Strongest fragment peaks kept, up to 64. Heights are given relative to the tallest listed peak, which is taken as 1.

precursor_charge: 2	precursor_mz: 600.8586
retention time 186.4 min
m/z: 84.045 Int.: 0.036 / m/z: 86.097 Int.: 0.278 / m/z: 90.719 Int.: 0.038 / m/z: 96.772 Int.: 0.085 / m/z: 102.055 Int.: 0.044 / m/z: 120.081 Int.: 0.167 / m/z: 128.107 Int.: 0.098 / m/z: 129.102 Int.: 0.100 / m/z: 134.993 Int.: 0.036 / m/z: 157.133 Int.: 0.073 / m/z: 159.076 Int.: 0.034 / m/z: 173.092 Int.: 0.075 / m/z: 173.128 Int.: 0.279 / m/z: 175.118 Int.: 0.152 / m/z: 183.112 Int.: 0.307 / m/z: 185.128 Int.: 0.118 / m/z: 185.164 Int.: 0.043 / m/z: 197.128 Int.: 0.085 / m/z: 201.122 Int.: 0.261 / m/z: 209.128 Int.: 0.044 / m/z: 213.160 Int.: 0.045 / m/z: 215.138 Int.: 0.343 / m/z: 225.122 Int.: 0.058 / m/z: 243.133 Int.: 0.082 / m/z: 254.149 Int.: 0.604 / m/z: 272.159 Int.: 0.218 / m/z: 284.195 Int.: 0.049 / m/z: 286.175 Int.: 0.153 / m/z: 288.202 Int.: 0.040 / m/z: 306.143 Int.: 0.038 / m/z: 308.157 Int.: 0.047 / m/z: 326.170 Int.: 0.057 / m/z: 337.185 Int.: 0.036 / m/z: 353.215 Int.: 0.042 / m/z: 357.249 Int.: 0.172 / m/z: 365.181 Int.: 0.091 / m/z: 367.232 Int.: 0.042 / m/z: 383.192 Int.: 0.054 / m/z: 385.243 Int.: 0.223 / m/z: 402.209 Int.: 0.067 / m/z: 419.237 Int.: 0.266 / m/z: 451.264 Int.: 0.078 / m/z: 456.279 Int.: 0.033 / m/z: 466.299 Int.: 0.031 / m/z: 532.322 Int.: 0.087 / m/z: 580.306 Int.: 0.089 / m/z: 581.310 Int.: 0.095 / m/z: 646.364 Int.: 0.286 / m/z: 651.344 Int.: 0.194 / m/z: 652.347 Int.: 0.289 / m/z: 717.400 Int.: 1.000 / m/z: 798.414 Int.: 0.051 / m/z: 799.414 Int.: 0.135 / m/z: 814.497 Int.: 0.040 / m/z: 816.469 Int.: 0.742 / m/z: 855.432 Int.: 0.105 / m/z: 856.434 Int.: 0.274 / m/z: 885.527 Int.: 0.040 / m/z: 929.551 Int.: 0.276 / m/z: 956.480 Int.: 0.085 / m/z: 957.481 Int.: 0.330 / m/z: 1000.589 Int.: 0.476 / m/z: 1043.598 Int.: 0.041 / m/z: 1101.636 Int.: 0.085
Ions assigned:
175.118: y1
419.237: y3
532.322: y4
646.364: y5
717.400: y6
816.469: y7
929.551: y8
1000.589: y9
1101.636: y10
201.122: b2
272.159: b3
385.243: b4
402.209: y3-NH3
183.112: b2-H2O
254.149: b3-H2O
367.232: b4-H2O
466.299: b5-H2O
173.128: a2
357.249: a4
157.133: int(AL-CO)
173.092: int(TA)
185.128: int(AL)
185.164: int(LV-CO)
213.160: int(LV)
284.195: int(ALV)
286.175: int(TAL)
86.097: imm(L/I)
120.081: imm(F)
Interpretation: VTALVANLPFR, 99%
PTMs: none
Explained intensity: 66%
Measured neutral mass: 1199.703 Da
Order not fixed by the main ion series: P9-F10

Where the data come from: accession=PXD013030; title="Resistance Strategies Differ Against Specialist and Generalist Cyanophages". Digest: trypsin. Mass spectrometer: Q Exactive. Fragmentation method: HCD.